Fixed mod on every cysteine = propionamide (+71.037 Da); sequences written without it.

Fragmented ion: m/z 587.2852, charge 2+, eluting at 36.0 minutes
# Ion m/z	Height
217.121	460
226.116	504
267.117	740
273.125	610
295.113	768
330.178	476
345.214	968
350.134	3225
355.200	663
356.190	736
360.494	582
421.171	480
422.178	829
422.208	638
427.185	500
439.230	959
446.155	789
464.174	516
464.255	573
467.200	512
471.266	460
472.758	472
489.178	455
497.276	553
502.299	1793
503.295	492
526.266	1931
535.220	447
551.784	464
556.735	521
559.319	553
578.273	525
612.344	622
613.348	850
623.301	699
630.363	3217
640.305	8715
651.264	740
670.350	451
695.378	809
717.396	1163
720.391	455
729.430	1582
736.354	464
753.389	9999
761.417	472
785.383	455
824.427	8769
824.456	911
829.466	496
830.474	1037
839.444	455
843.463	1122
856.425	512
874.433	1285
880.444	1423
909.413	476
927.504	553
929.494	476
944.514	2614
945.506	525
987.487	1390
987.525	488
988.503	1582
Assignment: DAYAINSYTR
Match probability: 99%
Molecular formula: C51H76N14O18
Theoretical neutral mass: 1172.5462 Da
Error: +8.2 ppm
Share of listed intensity explained: 46%
Backbone bonds with an ion: 6 of 9
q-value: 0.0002
Peptide ends: one end was not made by the enzyme
Peak labels: 439.23 is y3, 526.27 is y4, 640.31 is y5, 753.39 is y6, 824.43 is y7, 987.49 is y8, 350.13 is b3, 421.17 is b4, 422.21 is y3-NH3, 578.27 is precursor-H2O^2

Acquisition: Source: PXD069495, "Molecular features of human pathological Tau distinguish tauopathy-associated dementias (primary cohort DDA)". Sampled organism(s): Homo sapiens. Sample details: material: cerebral cortex; clinical group: Alzheimer disease; extract: sarkosyl-insoluble fraction. Protease for the digest: trypsin. These spectra were measured on timsTOF Pro.